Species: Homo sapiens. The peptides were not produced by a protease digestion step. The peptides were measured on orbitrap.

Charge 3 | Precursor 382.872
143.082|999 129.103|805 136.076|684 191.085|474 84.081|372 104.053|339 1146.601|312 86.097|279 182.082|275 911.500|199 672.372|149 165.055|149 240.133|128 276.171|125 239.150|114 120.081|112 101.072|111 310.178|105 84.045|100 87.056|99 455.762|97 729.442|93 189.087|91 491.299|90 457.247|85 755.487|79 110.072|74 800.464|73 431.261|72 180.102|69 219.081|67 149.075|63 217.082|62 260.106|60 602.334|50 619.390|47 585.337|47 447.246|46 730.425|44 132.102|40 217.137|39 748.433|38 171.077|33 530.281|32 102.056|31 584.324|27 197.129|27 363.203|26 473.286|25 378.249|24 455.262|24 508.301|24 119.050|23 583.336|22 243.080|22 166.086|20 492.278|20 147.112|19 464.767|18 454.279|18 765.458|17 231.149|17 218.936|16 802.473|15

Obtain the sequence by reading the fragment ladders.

From precursor m/z 382.872 and charge 3+, the neutral mass comes to 1145.594 Da.

From a start of water plus a proton (19.018), the y ions read from the C-terminal end:
y1 182.082: +163.064 = Y
y2 310.178: +128.096 = K
y3 457.247: +147.069 = F
y4 585.337: +128.090 = K
y5 672.372: +87.035 = S
y6 800.464: +128.092 = K
Remainder from the last y ion to MH+: 346.14 = a stretch of undetermined residues

These singly charged ions give only part of the sequence: {346.14}KSKFKY.

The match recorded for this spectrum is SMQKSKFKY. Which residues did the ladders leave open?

The gap of 346.14 is SMQ, calculated 346.131.
The peptide's calculated mass is 1145.590 Da.

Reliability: high
Marked peaks: imm Q-NH3 (84.045), imm K-NH3 (84.081), imm Q (101.072), imm M (104.053), imm F (120.081), imm Y (136.076), y1 (182.082), a2 (191.085), b2 (219.081), y2 (310.178), internal-SKF (363.203), y7-H2O++ (455.762), y3 (457.247), y7++ (464.767), internal-KSKF (491.299), y8++ (530.281), y4 (585.337), y5 (672.372), y6 (800.464), y7-NH3 (911.500), precursor (1146.601)